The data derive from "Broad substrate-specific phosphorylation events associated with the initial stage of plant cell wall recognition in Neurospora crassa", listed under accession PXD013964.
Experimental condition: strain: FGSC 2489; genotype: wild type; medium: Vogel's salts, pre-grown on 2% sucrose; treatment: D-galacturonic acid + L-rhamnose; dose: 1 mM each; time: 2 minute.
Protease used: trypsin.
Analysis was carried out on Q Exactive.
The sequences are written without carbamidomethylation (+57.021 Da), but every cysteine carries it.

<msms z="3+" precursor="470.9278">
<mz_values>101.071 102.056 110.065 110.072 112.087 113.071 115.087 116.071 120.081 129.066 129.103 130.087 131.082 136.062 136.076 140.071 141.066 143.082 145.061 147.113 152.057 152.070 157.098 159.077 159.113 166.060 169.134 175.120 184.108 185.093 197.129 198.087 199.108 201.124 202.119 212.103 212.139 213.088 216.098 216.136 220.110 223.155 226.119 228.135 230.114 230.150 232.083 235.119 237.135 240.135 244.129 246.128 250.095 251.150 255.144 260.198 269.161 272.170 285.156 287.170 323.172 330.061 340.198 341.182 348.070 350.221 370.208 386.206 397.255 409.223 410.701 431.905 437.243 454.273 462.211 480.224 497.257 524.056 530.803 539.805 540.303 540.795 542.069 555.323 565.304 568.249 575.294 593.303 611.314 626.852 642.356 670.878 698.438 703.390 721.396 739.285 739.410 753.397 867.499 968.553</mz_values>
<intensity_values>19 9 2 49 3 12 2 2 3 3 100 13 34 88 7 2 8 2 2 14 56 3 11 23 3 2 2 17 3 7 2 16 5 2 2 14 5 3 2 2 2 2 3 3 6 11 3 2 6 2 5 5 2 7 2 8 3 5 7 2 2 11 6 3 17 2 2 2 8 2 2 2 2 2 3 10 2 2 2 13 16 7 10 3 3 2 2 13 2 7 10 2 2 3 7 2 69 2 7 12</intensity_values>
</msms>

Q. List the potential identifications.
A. ASGVQTKPSGTHLK
Confidence: 0.99

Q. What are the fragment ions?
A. y1-18 129.103, y7 739.410, imm. H 110.072, a2 131.082, b2 159.077, imm. Q 101.071, b3-18 198.087, y10-18^2 M+1 540.303, y1 147.113, internal PSGTHL 593.303, y1-17 130.087, y10-18^2 539.805, y9 968.553, y6 642.356, y3 397.255, y2 260.198, b2-18 141.066, y7-18 721.396, internal GVQ 285.156, y12^2 626.852, y8 867.499, internal SGV 244.129, internal SGV-18 226.119, y5 555.323, y5-18^2 269.161, internal GVQT 386.206, y7^2 370.208, b3 216.098